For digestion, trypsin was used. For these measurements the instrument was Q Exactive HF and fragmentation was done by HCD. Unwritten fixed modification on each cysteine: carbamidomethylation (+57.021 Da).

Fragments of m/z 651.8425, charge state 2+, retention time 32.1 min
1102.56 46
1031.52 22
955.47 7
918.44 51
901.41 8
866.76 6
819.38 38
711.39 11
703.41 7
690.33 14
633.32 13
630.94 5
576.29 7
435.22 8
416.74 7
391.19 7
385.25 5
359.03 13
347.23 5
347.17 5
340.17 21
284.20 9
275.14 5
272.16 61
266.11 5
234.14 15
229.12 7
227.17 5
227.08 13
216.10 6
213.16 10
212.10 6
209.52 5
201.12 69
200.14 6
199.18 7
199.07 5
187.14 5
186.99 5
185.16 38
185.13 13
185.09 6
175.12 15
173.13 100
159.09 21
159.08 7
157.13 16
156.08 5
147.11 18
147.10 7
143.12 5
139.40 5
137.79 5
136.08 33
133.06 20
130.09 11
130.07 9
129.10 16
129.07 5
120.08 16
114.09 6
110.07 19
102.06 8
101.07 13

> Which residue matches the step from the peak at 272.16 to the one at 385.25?
Difference 113.09, in line with leucine or isoleucine (L/I) (residue mass 113.08).

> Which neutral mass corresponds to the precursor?
1301.670 Da, i.e. (m/z − 1.00728) × 2.

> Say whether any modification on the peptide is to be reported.
Negative.

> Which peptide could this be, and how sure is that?
TVAIVENGSWAR 99%

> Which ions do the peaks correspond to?
173.13 is a_2; 201.12 is b_2; 272.16 is b_3; 918.44 is y_8; 1102.56 is y_10; 819.38 is y_7; 185.16 is internal-IV-CO; 1031.52 is y_9; 159.09 is imm W; 157.13 is internal-AI-CO; 175.12 is y_1; 690.33 is y_6; 185.13 is internal-AI; 213.16 is internal-IV; 284.20 is internal-VAI; 102.06 is imm E; 901.41 is y_8-NH3; 229.12 is internal-VE; 576.29 is y_5; 385.25 is b_4

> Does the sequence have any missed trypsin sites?
Zero missed sites.

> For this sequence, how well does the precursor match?
The calculated m/z comes out at 651.8437, for an error of -1.8 ppm.